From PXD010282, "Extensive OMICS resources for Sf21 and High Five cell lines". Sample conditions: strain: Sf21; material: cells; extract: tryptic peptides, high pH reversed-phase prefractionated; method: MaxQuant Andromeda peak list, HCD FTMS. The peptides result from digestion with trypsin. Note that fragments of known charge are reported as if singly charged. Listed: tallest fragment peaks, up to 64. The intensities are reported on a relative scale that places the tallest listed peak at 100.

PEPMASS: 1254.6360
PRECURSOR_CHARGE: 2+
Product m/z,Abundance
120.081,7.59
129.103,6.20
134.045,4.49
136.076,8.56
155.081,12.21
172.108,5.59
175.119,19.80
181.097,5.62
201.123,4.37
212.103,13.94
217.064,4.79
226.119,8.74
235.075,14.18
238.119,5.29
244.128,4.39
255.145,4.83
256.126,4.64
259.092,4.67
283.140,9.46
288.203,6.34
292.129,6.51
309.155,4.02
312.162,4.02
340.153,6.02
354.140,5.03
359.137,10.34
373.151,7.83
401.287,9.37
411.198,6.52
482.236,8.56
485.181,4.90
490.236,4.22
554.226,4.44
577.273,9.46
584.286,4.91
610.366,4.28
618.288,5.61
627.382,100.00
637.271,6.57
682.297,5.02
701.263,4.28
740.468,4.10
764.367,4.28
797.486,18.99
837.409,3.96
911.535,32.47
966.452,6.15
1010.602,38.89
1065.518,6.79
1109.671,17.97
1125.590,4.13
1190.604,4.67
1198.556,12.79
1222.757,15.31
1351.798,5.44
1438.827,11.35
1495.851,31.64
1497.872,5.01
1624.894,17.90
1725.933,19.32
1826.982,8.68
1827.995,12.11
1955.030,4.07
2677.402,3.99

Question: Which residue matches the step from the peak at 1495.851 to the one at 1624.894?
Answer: Here the gap is 129.043, a match for glutamate (E) with its residue mass of 129.043.

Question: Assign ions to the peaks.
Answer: {"a2": 129.103, "immonium Y": 136.076, "y1": 175.119, "int. SM[+15.9949]-18": 217.064, "b3-18": 226.119, "int. SM[+15.9949]": 235.075, "b3": 244.128, "y2": 288.203, "int. YQ": 292.129, "b4-18": 373.151, "y3": 401.287, "b5": 554.226, "b6-64": 618.288, "y5": 627.382, "y6": 740.468, "y7": 797.486, "y8": 911.535, "y9": 1010.602, "y10": 1109.671, "y11": 1222.757, "y12": 1351.798, "y13": 1438.827, "y14": 1495.851, "y15": 1624.894, "y16": 1725.933, "y17": 1826.982, "y17 M+1": 1827.995, "y18": 1955.030}

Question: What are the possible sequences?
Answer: GVSM[+15.9949]YQTTEGSELVVNGIPELLR 99%

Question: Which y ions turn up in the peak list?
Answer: y1, y2, y3, y5, y6, y7, y8, y9, y10, y11, y12, y13, y14, y15, y16, y17 and y18.